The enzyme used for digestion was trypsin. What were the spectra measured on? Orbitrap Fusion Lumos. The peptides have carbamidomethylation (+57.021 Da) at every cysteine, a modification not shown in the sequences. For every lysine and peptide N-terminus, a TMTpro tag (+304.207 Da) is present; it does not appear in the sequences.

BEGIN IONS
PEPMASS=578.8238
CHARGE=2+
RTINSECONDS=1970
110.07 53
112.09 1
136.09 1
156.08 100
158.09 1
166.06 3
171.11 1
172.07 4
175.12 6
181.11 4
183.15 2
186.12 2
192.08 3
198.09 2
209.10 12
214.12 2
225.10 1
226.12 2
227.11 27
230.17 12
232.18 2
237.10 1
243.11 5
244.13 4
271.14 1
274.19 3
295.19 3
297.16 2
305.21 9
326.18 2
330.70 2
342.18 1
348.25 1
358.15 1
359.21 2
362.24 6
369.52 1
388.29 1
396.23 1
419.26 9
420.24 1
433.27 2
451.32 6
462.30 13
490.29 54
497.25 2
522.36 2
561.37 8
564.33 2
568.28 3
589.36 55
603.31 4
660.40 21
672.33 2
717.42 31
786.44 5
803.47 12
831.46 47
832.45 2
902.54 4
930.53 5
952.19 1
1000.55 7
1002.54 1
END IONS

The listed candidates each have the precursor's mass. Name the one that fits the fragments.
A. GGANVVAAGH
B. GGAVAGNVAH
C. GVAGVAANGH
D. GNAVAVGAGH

Candidate B. Count of matched b and y ions: 4 for A, 13 for B, 4 for C and 3 for D.

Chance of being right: 0.99
Ions assigned: 156.08 y1 | 589.36 b4 | 490.29 b3 | 110.07 imm H | 831.46 b7 | 717.42 b6 | 227.11 y2 | 660.40 b5 | 462.30 a3 | 209.10 y2-H2O | 803.47 a7 | 419.26 b2 | 305.21 cleaved tag | 561.37 a4 | 362.24 b1 | 930.53 b8 | 243.11 int(AGN) | 902.54 a8 | 172.07 int(GN) | 568.28 y6 | 497.25 y5 | 326.18 y3 | 214.12 int(NV) | 186.12 int(NV-CO) | 342.18 int(VAGN) | 271.14 int(GNV) | 171.11 int(AV)